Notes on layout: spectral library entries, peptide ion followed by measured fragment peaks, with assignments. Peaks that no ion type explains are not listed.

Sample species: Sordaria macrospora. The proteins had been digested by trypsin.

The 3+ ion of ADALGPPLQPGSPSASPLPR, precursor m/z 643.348
(155.08 m/z, 19) int GP
(175.12 m/z, 15) y1
(187.07 m/z, 15) b2
(242.11 m/z, 12) int PGS
(252.13 m/z, 8) int GPP
(258.11 m/z, 37) b3
(268.17 m/z, 11) int LGP
(272.17 m/z, 8) y2
(308.20 m/z, 9) int PPL
(339.20 m/z, 7) int PLQ
(412.73 m/z, 20) y8++
(436.26 m/z, 26) int PPLQ
(482.31 m/z, 24) y4
(493.28 m/z, 15) int PLQPG
(533.29 m/z, 11) y11++
(569.34 m/z, 20) y5
(640.38 m/z, 20) y6
(727.41 m/z, 24) y7
(741.90 m/z, 10) y15-H2O++
(742.40 m/z, 26) y15-NH3++
(750.92 m/z, 31) y15++
(824.46 m/z, 76) y8
(863.46 m/z, 7) b9
(968.52 m/z, 15) y10
(1047.56 m/z, 21) y11-H2O
(1065.57 m/z, 100) y11
Assignment confidence: very strong

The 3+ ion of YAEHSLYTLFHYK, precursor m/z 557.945
(120.08 m/z, 8) F immonium
(136.08 m/z, 100) Y immonium
(207.11 m/z, 17) a2
(235.11 m/z, 7) b2
(267.11 m/z, 8) int EH
(285.14 m/z, 14) int FH
(301.13 m/z, 10) int HY
(310.18 m/z, 18) y2
(398.22 m/z, 8) int LFH
(447.23 m/z, 19) y3
(570.23 m/z, 6) b5-H2O
(588.24 m/z, 9) b5
(594.30 m/z, 36) y4
(673.33 m/z, 12) a6
(683.32 m/z, 17) b6-H2O
(701.33 m/z, 21) b6
(707.39 m/z, 24) y5
(808.43 m/z, 31) y6
(836.39 m/z, 9) a7
(864.39 m/z, 11) b7
(947.43 m/z, 8) b8-H2O
(971.50 m/z, 14) y7
(1084.58 m/z, 6) y8
(1171.61 m/z, 13) y9
Assignment confidence: very strong

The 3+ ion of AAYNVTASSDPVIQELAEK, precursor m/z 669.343
(145.10 m/z, 6) int TA-CO
(147.11 m/z, 10) y1
(169.13 m/z, 26) int PV-CO
(173.09 m/z, 7) int TA
(197.13 m/z, 20) int PV
(242.15 m/z, 7) int IQ
(258.14 m/z, 8) y2-H2O
(276.16 m/z, 8) y2
(278.11 m/z, 16) int YN
(347.19 m/z, 15) y3
(420.19 m/z, 11) b4
(460.28 m/z, 15) y4
(491.26 m/z, 8) a5
(502.23 m/z, 11) b5-NH3
(513.80 m/z, 11) y9++
(519.26 m/z, 21) b5
(589.32 m/z, 29) y5
(673.33 m/z, 6) b7-H2O
(691.34 m/z, 8) b7
(700.35 m/z, 20) y6-NH3
(717.38 m/z, 46) y6
(778.37 m/z, 7) b8
(830.46 m/z, 100) y7
(929.52 m/z, 17) y8
(980.43 m/z, 19) b10
(1026.58 m/z, 32) y9
(1141.60 m/z, 6) y10
Assignment confidence: very strong